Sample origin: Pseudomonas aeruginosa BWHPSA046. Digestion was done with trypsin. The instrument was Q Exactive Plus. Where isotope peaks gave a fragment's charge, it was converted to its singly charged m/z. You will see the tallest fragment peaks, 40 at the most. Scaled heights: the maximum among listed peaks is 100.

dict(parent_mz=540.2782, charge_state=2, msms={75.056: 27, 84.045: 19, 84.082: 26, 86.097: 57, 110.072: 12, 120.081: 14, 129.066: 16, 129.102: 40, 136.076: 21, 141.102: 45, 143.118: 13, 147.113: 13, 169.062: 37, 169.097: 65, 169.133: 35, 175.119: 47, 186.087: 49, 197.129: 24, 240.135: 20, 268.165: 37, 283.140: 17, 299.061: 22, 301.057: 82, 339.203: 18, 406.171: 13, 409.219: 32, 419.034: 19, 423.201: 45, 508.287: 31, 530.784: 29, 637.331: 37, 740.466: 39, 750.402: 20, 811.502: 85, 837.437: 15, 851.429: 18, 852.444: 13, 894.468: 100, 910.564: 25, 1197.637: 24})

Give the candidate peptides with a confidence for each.
GQGSLEVAYR
Confidence: 0.99
Competing matches: none in contention

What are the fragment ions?
immonium E-18 at 84.045, immonium L/I at 86.097, immonium Y at 136.076, b2-17 at 169.062, y1 at 175.119, b2 at 186.087, y3 at 409.219, y4 at 508.287, y5 at 637.331, y8 at 894.468